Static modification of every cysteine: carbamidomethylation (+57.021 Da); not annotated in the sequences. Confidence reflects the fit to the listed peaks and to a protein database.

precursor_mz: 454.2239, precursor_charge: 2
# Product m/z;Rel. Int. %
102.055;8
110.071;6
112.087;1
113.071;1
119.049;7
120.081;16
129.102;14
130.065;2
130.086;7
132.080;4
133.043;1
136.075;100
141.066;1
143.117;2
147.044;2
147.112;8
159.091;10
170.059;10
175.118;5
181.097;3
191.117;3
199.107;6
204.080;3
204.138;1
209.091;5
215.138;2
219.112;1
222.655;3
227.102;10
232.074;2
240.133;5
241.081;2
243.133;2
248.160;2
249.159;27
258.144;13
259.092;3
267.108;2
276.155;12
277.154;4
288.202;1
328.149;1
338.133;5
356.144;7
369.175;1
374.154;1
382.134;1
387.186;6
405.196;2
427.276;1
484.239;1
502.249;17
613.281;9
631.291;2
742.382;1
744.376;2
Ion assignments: 147.112 y1+ +K, 276.155 y2+ +E, 405.196 y3+ +E, 502.249 y4+ +P, 631.291 y5+ +E, 744.376 y6+ +L, 277.154 b2+ +YL, 129.102 y1-H2O+, 130.086 y1-NH3+, 258.144 y2-H2O+, 387.186 y3-H2O+, 484.239 y4-H2O+, 613.281 y5-H2O+, 249.159 a2+, 199.107 int. EP-CO, 209.091 int. EP-H2O, 215.138 int. LE-CO, 227.102 int. EP, 241.081 int. EE-H2O, 243.133 int. LE, 259.092 int. EE, 338.133 int. EPE-H2O, 356.144 int. EPE, 102.055 immonium E, 136.075 immonium Y
Leading candidate: YLEPEEK
Match probability: 0.99
Also possible: nothing close
Theoretical neutral mass: 906.4335 Da; Mass error: -0.2 ppm; Share of listed intensity explained: 73%; Precursor neutral mass: 906.433 Da; Order not fixed by the main ion series: none

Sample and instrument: Taxon: Rattus norvegicus. Sample details: method: nanoLC-MS/MS, data-dependent acquisition, label-free. Enzyme used for proteolysis: trypsin.